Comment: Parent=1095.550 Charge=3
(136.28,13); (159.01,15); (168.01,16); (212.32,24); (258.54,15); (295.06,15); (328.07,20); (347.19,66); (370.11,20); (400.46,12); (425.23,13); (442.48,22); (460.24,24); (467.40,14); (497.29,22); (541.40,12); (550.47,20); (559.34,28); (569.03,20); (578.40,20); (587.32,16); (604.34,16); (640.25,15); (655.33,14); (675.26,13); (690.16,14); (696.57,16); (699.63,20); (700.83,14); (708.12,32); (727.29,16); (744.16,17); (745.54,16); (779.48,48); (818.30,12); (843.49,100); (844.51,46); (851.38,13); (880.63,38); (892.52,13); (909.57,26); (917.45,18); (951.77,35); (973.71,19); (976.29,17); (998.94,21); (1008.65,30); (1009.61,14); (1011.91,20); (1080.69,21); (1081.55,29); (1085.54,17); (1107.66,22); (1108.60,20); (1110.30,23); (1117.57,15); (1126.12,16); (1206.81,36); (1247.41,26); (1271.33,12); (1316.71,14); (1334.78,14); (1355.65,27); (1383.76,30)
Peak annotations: 347.19 [y_3], 460.24 [y_4], 559.34 [y_5], 779.48 [y_7], 880.63 [y_8], 1008.65 [y_9], 1107.66 [y_10], 1206.81 [y_11], 1334.78 [y_12], 951.77 [y_18^2+], 1271.33 [y_24^2+], 843.49 [b_7], 578.40 [b_10^2+], 1383.76 [b_12], 976.29 [b_18^2+], 541.40 [y_5-H2O], 1316.71 [y_12-H2O], 727.29 [b_6-NH3], 1080.69 [b_20-H2O^2+], 587.32 [a_5], 136.28 [imm Y], 844.51 [b_7 isotope], 1009.61 [y_9 isotope]
Top hit: HQAMFEVPNTEVPNGTVVQVVQTGYVIGDR, probability 0.90
Modifications: none; Intensity explained: 47%; Bond coverage: 13 of 29; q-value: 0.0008; Protein: Protein GrpE (grpE, A0A2N9AZI5)

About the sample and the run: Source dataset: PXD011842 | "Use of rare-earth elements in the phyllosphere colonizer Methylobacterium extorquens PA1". The sample analysed here came from Methylorubrum extorquens PA1. Recorded for this sample: strain: PA1; material: bacterial cells. The proteins had been digested by trypsin. For these measurements the instrument was Orbitrap Fusion and fragmentation was done by HCD. Low-resolution MS/MS; allow 0.5 m/z on fragment masses.